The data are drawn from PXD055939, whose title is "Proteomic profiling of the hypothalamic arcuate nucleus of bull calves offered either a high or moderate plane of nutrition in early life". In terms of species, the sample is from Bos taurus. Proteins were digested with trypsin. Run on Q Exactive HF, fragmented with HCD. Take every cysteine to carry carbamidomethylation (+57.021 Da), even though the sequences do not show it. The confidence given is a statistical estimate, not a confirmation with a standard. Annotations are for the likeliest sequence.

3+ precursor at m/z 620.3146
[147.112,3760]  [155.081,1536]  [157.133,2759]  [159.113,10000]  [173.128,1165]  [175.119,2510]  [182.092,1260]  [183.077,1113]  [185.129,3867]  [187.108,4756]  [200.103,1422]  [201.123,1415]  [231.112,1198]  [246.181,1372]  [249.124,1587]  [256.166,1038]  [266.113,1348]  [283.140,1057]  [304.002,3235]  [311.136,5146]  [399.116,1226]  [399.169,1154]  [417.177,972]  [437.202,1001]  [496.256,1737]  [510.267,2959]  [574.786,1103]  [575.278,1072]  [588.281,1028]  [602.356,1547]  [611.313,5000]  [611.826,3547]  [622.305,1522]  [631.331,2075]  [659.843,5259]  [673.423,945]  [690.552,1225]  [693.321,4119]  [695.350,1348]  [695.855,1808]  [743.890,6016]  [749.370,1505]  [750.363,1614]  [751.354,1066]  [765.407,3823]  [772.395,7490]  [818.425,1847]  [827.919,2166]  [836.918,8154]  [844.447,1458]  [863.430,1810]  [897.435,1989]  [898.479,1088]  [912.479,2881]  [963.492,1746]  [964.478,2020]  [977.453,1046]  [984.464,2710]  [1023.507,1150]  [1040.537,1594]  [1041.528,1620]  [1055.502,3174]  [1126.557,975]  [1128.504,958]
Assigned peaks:
m/z 175.119: y1 +R
m/z 510.267: y8^2
m/z 574.786: y9^2 +E
m/z 631.331: y10^2 +L
m/z 659.843: y11^2 +G
m/z 743.890: y13^2 +PA
m/z 772.395: y14^2 +G
m/z 836.918: y15^2 +E
m/z 187.108: b2 +SV
m/z 827.919: y15-H2O^2
m/z 159.113: a2
m/z 283.140: internal-GPAG
Call: SVEGPAGLEPGLEEYRR
Estimated confidence: firm
Close rivals: none
Modified residues: none
Calculated monoisotopic mass: 1857.9221 Da
Mass error: -0.1 ppm
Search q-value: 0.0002
Protein: Family with sequence similarity 171 member A2 (FAM171A2, E1BNG6)
Location: 446-462
Species: Bos taurus
Neutral mass: 1857.922 Da